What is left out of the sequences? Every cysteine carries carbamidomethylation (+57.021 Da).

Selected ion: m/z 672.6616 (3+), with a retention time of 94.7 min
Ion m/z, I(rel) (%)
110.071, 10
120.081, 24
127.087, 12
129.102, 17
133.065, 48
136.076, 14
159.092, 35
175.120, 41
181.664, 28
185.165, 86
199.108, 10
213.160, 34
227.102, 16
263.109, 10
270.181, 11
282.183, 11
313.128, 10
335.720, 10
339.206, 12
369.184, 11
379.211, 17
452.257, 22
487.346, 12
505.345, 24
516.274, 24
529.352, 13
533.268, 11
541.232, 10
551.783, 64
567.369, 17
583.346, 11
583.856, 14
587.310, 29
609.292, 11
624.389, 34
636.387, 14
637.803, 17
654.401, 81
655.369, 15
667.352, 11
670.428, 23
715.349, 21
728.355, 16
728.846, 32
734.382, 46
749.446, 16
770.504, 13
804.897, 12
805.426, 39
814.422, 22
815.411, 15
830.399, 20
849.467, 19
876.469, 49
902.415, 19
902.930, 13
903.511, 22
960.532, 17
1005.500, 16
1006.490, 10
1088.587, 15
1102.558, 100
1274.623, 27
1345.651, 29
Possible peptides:
1. IVGSWQAGDPEAAFAHFGR [confident, 99%]
Mods: none | Theoretical neutral mass: 2014.9650 Da | Matched intensity: 55% | Backbone bonds with an ion: 15 of 18 | Source protein: Conserved alanine and arginine rich protein (Rv2731, I6XF60) | Position in protein: 73-91 | Taxon: Mycobacterium tuberculosis | Measured neutral mass: 2014.963 Da | Order taken from the database: I1-V2, W5-Q6, F17-G18
Ions assigned: y1 (175.120) | y3 (379.211) | y4 (516.274) | y5 (587.310) | y6 (734.382) | y7 (805.426) | y8 (876.469) | y9 (1005.500) | y10 (1102.558) | y10++ (551.783) | y11++ (609.292) | y12 (1274.623) | y12++ (637.803) | y13 (1345.651) | y15++ (830.399) | y17++ (902.415) | b2 (213.160) | b3 (270.181) | y14-H2O++ (728.355) | y14-NH3++ (728.846) | b4-H2O (339.206) | a2 (185.165) | int(PE-CO) (199.108) | int(PE) (227.102) | Imm-H (110.071) | Imm-F (120.081) | Imm-W (159.092)

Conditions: The specimen is from Mycobacterium tuberculosis H37Rv. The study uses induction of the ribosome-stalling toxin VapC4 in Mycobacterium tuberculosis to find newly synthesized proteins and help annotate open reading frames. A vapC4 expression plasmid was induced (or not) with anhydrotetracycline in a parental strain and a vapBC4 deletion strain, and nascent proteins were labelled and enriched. For digestion, trypsin was used. Instrument | Orbitrap Eclipse.